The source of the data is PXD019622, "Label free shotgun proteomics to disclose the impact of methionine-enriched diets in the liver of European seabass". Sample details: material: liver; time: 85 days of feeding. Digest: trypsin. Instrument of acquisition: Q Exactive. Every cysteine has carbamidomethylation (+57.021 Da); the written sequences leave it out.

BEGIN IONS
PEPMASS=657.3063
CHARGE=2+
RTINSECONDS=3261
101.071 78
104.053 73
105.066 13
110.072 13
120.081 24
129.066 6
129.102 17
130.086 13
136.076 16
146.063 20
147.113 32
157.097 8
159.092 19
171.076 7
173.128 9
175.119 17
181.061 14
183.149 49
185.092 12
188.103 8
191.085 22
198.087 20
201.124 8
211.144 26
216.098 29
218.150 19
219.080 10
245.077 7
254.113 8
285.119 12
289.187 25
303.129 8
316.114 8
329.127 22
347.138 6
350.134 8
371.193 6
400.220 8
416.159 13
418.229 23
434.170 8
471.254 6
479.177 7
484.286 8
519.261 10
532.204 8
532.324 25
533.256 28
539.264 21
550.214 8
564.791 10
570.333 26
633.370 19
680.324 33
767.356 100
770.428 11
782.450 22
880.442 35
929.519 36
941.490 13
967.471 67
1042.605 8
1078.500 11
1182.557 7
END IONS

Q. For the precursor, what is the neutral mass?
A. 1312.598 Da; that is (m/z − 1.00728) times 2.

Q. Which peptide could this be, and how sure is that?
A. MSQSLSFDEAAK
Reliability: 99%
Competing matches: -

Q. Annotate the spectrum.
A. 101.071 immonium Q, 104.053 immonium M, 120.081 immonium F, 129.102 y1-H2O, 130.086 y1-NH3, 147.113 y1, 188.103 SQ-CO internal, 191.085 a2, 198.087 SQ-H2O internal, 201.124 y2-NH3, 216.098 SQ internal, 218.150 y2, 219.080 b2, 245.077 DE internal, 285.119 SQS-H2O internal, 289.187 y3, 303.129 SQS internal, 316.114 DEA internal, 329.127 b3-H2O, 347.138 b3, 350.134 SFD internal, 400.220 y4-H2O, 416.159 b4-H2O, 418.229 y4, 434.170 b4, 479.177 SFDE internal, 533.256 y5, 539.264 y10-H2O(2+), 680.324 y6, 767.356 y7, 880.442 y8, 967.471 y9, 1078.500 y10-NH3, 1182.557 y11

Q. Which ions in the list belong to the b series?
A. b2, b3 and b4.

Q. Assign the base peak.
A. m/z 767.356 corresponds to y7, i.e. the last 7 residues (SFDEAAK), charge 1+.

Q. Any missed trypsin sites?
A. It has none.

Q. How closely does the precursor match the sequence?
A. Compared with the calculated m/z (657.3057), the error amounts to +0.9 ppm.